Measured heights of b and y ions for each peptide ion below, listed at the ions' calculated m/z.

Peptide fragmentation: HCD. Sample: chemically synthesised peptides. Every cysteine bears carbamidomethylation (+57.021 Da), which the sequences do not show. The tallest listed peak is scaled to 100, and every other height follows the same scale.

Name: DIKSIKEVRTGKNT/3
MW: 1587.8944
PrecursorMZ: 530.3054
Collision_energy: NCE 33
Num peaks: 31
120.0655 16 y1
229.1183 12 b2
234.1084 11 y2
357.2133 7 b3
362.2034 2 y3
388.2247 42 y7²⁺
407.7371 1 b7²⁺
444.2453 9 b4
452.7460 3 y8²⁺
457.2713 2 b8²⁺
516.7935 29 y9²⁺
520.2725 3 y5
535.3218 4 b9²⁺
557.3293 19 b5
573.3355 18 y10²⁺
585.8457 10 b10²⁺
614.3564 3 b11²⁺
616.8515 100 y11²⁺
676.3737 5 y6
678.4039 52 b12²⁺
680.8990 99 y12²⁺
685.4243 2 b6
735.4254 11 b13²⁺
775.4421 8 y7
814.4669 9 b7
904.4847 13 y8
913.5353 2 b8
1032.5796 7 y9
1145.6637 1 y10
1227.7056 1 b11
1232.6957 1 y11

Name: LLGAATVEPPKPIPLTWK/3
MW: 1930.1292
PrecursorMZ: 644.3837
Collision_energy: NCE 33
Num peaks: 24
147.1128 16 y1
227.1754 46 b2
284.1969 24 b3
333.1921 26 y2
355.2340 4 b4
434.2398 14 y3
540.3342 5 y9²⁺
588.8606 84 y10²⁺
644.3766 93 y5
644.3872 93 b13²⁺
653.3819 7 y11²⁺
702.9161 5 y12²⁺
753.4399 27 y13²⁺
788.9585 24 y14²⁺
824.4771 9 y15²⁺
852.9878 100 y16²⁺
854.5134 32 y7
909.5298 15 y17²⁺
982.6084 4 y8
1079.6611 10 y9
1176.7140 74 y10
1287.7671 6 b13
1305.7566 14 y11
1404.8250 4 y12

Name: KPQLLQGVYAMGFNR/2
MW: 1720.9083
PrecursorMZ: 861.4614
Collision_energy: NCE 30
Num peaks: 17
175.1190 47 y1
226.1550 43 b2
354.2136 11 b3
467.2976 14 b4
580.3817 47 b5
624.2922 14 y5
695.3293 28 y6
708.4403 17 b6
797.4139 77 y14²⁺
858.3927 53 y7
957.4611 11 y8
1014.4825 100 y9
1142.5411 90 y10
1255.6252 72 y11
1368.7092 32 y12
1496.7678 27 y13
1593.8206 29 y14

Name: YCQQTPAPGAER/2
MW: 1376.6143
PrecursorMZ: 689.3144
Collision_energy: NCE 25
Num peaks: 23
175.1190 3 y1
304.1616 3 y2
324.1013 26 b2
349.1850 2 y7²⁺
375.1987 1 y3
399.7089 1 y8²⁺
432.2201 2 y4
452.1598 11 b3
527.7675 6 y10²⁺
529.2729 35 y5
580.2184 13 b4
600.3100 4 y6
607.7828 8 y11²⁺
681.2661 22 b5
697.3628 100 y7
778.3188 1 b6
798.4105 31 y8
849.3560 7 b7
926.4690 19 y9
1054.5276 21 y10
1074.4673 1 b10
1203.5099 1 b11
1214.5582 1 y11

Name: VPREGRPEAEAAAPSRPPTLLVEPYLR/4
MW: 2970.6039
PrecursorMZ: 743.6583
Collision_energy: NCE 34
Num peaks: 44
175.1190 64 y1
197.1284 5 b2
274.6632 3 y4²⁺
288.2030 5 y2
348.2010 37 b6²⁺
353.2296 6 b3
461.2487 26 b8²⁺
482.2722 10 b4
496.7672 6 b9²⁺
548.3191 100 y4
558.9605 73 b16³⁺
561.2885 28 b10²⁺
596.8071 7 b11²⁺
632.3256 11 b12²⁺
649.3793 36 y11²⁺
657.3449 6 b19³⁺
667.8442 44 b13²⁺
677.3617 14 y5
684.3810 2 y19³⁺
695.0396 7 b20³⁺
716.3706 3 b14²⁺
759.8866 7 b15²⁺
765.7571 20 b22³⁺
770.9459 3 y13²⁺
776.4301 19 y6
808.7713 86 b23³⁺
819.4723 33 y14²⁺
830.7870 9 y23³⁺
837.9371 9 b16²⁺
841.1223 7 b24³⁺
854.9908 21 y15²⁺
873.8011 8 y24³⁺
889.5142 12 y7
890.5094 28 y16²⁺
895.4767 22 b25³⁺
921.4901 4 b8
926.0280 25 y17²⁺
933.1714 11 b26³⁺
990.5493 7 y18²⁺
1002.5983 8 y8
1026.0679 9 y19²⁺
1139.1155 9 y21²⁺
1200.6987 5 y10
1297.7515 26 y11

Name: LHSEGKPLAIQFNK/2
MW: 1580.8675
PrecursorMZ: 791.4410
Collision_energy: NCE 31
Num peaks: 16
147.1128 11 y1
251.1503 100 b2
261.1557 30 y2
338.1823 20 b3
408.2242 21 y3
467.2249 12 b4
587.8326 9 b11²⁺
649.3668 12 y5
652.3413 17 b6
720.4039 13 y6
734.8990 37 y13²⁺
930.5407 70 y8
1046.5994 12 b10
1115.6571 19 y10
1244.6997 12 y11
1331.7318 74 y12

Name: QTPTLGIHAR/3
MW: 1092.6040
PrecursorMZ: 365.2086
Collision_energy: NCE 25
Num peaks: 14
175.1190 15 y1
192.1111 44 y3²⁺
230.1135 14 b2
246.1561 29 y2
248.6532 4 y4²⁺
277.1639 32 y5²⁺
333.7059 36 y6²⁺
383.2150 68 y3
384.2298 41 y7²⁺
432.7561 100 y8²⁺
496.2990 17 y4
553.3205 100 y5
666.4045 62 y6
767.4523 43 y7

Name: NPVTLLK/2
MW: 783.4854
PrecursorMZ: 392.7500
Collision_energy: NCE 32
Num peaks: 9
147.1128 97 y1
212.1030 7 b2
260.1969 100 y2
311.1714 7 b3
335.7285 56 y6²⁺
373.2809 52 y3
474.3286 73 y4
573.3970 52 y5
670.4498 16 y6

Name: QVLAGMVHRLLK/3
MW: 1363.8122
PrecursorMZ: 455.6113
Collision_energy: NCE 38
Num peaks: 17
147.1128 40 y1
228.1343 6 b2
260.1969 15 y2
333.7241 20 y5²⁺
341.2183 1 b3
373.2809 7 y3
383.2583 19 y6²⁺
448.7786 9 y7²⁺
477.2893 26 y8²⁺
512.8079 32 y9²⁺
529.3820 32 y4
569.3499 7 y10²⁺
618.8841 1 y11²⁺
666.4410 100 y5
765.5094 41 y6
953.5713 20 y8
1024.6084 11 y9

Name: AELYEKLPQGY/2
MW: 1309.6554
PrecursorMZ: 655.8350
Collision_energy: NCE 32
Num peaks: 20
182.0812 23 y1
201.0870 88 b2
239.1026 20 y2
314.1711 28 b3
367.1612 5 y3
464.2140 100 y4
477.2344 4 b4
499.2531 2 y8²⁺
555.7951 1 y9²⁺
577.2980 17 y5
606.2770 5 b5
705.3930 19 y6
734.3719 3 b6
834.4356 33 y7
847.4560 21 b7
944.5088 2 b8
997.4989 29 y8
1072.5674 3 b9
1110.5830 8 y9
1129.5887 1 b10